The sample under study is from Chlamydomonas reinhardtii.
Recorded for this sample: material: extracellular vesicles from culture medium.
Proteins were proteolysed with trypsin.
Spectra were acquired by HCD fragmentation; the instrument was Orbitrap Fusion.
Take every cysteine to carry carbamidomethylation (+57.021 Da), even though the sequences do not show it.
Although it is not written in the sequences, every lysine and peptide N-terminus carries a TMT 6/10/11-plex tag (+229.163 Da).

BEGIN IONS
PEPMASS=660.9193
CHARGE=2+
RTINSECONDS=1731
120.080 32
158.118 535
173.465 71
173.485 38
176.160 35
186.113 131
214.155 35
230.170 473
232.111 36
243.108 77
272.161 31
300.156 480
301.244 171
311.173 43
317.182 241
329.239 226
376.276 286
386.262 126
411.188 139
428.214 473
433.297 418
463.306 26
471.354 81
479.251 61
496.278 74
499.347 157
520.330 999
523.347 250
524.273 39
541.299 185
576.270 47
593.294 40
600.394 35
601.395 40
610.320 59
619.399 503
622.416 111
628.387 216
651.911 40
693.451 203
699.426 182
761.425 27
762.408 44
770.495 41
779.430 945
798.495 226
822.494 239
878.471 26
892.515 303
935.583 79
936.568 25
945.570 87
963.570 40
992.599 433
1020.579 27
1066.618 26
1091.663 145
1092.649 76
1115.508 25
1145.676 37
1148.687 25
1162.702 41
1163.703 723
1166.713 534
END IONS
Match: VGIEAVFK, 0.99
Calculated monoisotopic mass: 1319.8219 Da
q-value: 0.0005
Protein's organism: Chlamydomonas reinhardtii
Order not shown by the fragments: none
Fragment matches: 376.276 y1, 523.347 y2, 622.416 y3, 693.451 y4, 822.494 y5, 935.583 y6, 992.599 y7, 329.239 b1, 386.262 b2, 499.347 b3, 628.387 b4, 699.426 b5, 798.495 b6, 945.570 b7, 301.244 a1, 471.354 a3, 600.394 a4, 770.495 a6, 651.911 precursor-H2O²⁺, 300.156 internal-GIE, 120.080 immonium F, 230.170 cleaved tag